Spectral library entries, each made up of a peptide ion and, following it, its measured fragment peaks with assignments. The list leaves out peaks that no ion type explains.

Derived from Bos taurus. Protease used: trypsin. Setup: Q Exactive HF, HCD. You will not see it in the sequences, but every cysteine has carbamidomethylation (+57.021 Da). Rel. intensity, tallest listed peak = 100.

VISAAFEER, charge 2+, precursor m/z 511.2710
175.119 37 y1
185.165 100 a2
213.160 28 b2
304.157 11 y2
580.272 12 y4
651.307 15 y5
809.379 96 y7
Conf.: 98%

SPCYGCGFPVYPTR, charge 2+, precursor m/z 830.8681
157.097 27 a2
175.119 65 y1
373.217 100 y3
536.286 50 y4
732.408 74 y6
861.452 34 y7-H2O
936.490 35 y8
1153.539 58 y10
1316.597 37 y11
Conf.: 99%